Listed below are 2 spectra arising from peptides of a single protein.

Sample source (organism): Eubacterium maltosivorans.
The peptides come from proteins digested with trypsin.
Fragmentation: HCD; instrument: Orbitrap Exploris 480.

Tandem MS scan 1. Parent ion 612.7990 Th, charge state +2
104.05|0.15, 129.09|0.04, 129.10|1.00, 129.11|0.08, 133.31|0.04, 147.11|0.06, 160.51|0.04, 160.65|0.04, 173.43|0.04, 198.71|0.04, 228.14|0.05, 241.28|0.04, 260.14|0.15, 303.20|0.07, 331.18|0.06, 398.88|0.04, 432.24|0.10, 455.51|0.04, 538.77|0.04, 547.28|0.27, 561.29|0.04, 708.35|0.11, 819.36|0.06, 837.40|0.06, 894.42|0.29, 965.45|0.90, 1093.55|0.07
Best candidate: MKAGEFEEGVK
How sure: 0.99
Fragment ions:
104.05|0.15 (immonium M), 129.09|0.04 (?), 129.10|1.00 (y1-H2O), 129.11|0.08 (?), 133.31|0.04 (?), 147.11|0.06 (y1), 160.51|0.04 (?), 160.65|0.04 (?), 173.43|0.04 (?), 198.71|0.04 (?), 228.14|0.05 (?), 241.28|0.04 (?), 260.14|0.15 (b2), 303.20|0.07 (y3), 331.18|0.06 (b3), 398.88|0.04 (?), 432.24|0.10 (y4), 455.51|0.04 (?), 538.77|0.04 (y10-NH3²⁺), 547.28|0.27 (y10²⁺), 561.29|0.04 (y5), 708.35|0.11 (y6), 819.36|0.06 (?), 837.40|0.06 (y7), 894.42|0.29 (y8), 965.45|0.90 (y9), 1093.55|0.07 (y10)

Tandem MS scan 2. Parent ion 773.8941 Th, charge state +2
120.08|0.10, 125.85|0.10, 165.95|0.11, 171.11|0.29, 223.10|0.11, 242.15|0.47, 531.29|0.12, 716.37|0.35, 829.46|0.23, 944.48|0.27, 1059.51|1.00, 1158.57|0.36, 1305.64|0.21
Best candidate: GLAFVDDLNADQIR
How sure: 0.99
Fragment ions:
120.08|0.10 (immonium F), 125.85|0.10 (?), 165.95|0.11 (?), 171.11|0.29 (b2), 223.10|0.11 (?), 242.15|0.47 (b3), 531.29|0.12 (y4), 716.37|0.35 (y6), 829.46|0.23 (y7), 944.48|0.27 (y8), 1059.51|1.00 (y9), 1158.57|0.36 (y10), 1305.64|0.21 (y11)

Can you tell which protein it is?
Glutamine--tRNA ligase (CPZ25_004265, A0A4P9C544).

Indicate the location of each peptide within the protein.
GLAFVDDLNADQIR (118-131), MKAGEFEEGVK (161-171).

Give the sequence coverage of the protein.
4% coverage, from 25 of 556 residues.